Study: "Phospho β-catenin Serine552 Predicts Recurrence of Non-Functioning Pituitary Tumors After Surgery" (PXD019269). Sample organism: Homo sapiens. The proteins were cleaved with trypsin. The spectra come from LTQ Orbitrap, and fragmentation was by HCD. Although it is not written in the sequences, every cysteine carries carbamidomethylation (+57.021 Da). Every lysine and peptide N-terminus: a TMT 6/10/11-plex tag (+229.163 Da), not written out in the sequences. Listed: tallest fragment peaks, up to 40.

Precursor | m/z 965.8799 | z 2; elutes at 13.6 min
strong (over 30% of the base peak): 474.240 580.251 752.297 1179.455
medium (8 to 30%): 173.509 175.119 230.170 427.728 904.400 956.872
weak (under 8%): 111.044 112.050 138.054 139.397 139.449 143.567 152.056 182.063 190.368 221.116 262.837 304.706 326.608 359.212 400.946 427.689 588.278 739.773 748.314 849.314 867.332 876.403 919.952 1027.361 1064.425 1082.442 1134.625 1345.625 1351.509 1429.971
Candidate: EDNCGVCN(deam)GDGSTCR (99%)
PTMs: deamidation on N8
Mass error: -0.1 ppm
Bond coverage: 9 of 14
Protein: ADAMTS-like protein 1 (ADAMTSL1, Q8N6G6)
Residues: 172-186
Species: Homo sapiens
Measured neutral mass: 1929.745 Da
Stretches of unproven order: G5-V6, G9-D10, G11-C14
Ions assigned: 752.30 -> y7; 580.25 -> y5; 1179.46 -> b8; 474.24 -> b2; 904.40 -> b6; 956.87 -> parent-H2O(2+); 175.12 -> y1; 230.17 -> tag ion; 876.40 -> a6; 867.33 -> y8; 1351.51 -> b10; 849.31 -> y8-H2O; 1027.36 -> y9; 588.28 -> b3; 748.31 -> b4; 359.21 -> b1; 1064.43 -> b7